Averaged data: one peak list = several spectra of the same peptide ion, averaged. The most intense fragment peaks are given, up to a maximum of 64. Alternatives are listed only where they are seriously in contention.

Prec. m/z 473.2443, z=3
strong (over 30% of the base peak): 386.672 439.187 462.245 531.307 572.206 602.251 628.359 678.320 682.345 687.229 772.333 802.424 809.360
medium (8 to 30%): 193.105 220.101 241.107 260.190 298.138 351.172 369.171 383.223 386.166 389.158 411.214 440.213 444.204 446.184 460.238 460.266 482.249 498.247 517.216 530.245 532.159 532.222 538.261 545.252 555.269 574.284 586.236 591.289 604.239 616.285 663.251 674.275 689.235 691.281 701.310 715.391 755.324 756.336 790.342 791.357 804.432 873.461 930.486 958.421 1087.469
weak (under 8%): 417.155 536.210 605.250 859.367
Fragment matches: int. PAE = 298.138; b3+ = 351.172; b8-H2O++ = 386.672; int. HNH = 389.158; int. PAEL = 411.214; y13+++ = 440.213; b9++ = 444.204; int. HNHG = 446.184; y4+ = 460.266; int. PAELA = 482.249; y5+ = 531.307; b5+ = 545.252; y12++ = 591.289; b6+ = 616.285; y6+ = 628.359; y7+ = 715.391; b8-H2O+ = 772.333; b8+ = 790.342; b8+ M+1 = 791.357; y8+ = 802.424; y9+ = 873.461; y10+ = 930.486; b10+ = 958.421; b11+ = 1087.469
Proposed sequence: VHNHGASSPAELAK
Probability correct: 99%
Calculated mass: 1416.7110 Da
Share of listed intensity explained: 41%
Backbone bonds with an ion: 11 of 13
Residues whose order the peaks leave open: L12-K14

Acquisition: The biological source of the sample is Zea mays. Tandem mass spectra were obtained by CID.